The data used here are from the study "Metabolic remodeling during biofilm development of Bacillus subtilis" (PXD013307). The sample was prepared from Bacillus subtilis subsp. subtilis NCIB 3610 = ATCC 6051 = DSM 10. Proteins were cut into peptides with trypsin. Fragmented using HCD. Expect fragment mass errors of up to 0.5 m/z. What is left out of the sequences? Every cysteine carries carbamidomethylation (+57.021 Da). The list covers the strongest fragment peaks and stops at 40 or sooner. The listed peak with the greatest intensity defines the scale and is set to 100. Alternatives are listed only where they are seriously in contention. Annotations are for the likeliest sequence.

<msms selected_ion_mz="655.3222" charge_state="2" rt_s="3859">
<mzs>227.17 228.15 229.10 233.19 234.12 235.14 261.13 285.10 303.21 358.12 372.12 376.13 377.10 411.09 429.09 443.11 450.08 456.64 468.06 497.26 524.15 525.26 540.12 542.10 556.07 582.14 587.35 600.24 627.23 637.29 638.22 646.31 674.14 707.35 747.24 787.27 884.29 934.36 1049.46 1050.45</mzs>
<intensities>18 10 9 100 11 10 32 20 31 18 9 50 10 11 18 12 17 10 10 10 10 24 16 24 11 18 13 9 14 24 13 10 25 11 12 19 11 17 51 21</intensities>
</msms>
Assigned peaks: 303.21 -> y(2) +HF | 450.08 -> y(3) +F | 587.35 -> y(4) +H | 674.14 -> y(5) +S | 787.27 -> y(6) +L | 934.36 -> y(7) +F | 1049.46 -> y(8) +D | 525.26 -> y(8)(2+) | 261.13 -> b(2) +FL | 376.13 -> b(3) +D | 285.10 -> y(2)-H2O | 358.12 -> b(3)-H2O | 233.19 -> a(2) | 646.31 -> precursor-H2O(2+) | 377.10 -> b(3) isotope | 1050.45 -> y(8) isotope
Candidate: FLDFLSHFHF, 0.99
Modifications: none
Formula: C67H84N14O14
Calculated mass: 1308.6291 Da
Backbone bonds with an ion: 7 of 9
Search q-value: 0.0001
Taxon: Bacillus subtilis
Order taken from the database: F1-L2, H9-F10